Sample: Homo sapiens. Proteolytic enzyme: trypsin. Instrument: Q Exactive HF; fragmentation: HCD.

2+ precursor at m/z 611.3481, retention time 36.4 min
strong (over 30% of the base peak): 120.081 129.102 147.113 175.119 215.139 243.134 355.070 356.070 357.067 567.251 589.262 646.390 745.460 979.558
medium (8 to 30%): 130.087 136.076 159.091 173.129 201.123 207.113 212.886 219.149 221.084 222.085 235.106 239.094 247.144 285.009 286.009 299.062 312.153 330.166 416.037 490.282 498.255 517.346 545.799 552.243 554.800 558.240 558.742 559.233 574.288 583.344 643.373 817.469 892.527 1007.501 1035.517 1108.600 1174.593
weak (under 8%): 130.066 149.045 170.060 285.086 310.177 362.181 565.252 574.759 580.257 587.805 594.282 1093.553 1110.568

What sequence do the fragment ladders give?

Neutral precursor mass: 1220.682 Da, from m/z 611.3481 at charge 2+.

y series, read from the C-terminus, beginning at water plus a proton (19.018):
y1 175.119: +156.101 = R
y(n) 517.346: +342.227 = an unresolved gap
y(n) 646.390: +129.044 = E
y(n) 745.460: +99.070 = V
y(n) 892.527: +147.067 = F
y(n) 979.558: +87.031 = S
y(n) 1108.600: +129.042 = E
MH+ exceeds the last y ion by 113.09, corresponding to L/I

Starting from a proton (1.007), the b series reads from the N-terminus:
b2 243.134: +242.127 = a gap consistent with E + L/I, or K + N
b3 330.166: +87.032 = S

From these steps alone: LESFVE[gap 342.227]R. Each L may be isoleucine.

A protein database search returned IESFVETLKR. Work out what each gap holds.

Gap 342.227 -> TLK (342.227)
The peptide's calculated mass is 1220.676 Da.

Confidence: 99%
Fragment matches: 120.081 [F immonium], 175.119 [y1], 215.139 [a2], 243.134 [b2], 312.153 [b3-H2O], 330.166 [b3], 490.282 [y8(2+)], 517.346 [y4], 545.799 [y9-H2O(2+)], 554.800 [y9(2+)], 646.390 [y5], 745.460 [y6], 892.527 [y7], 979.558 [y8], 1108.600 [y9]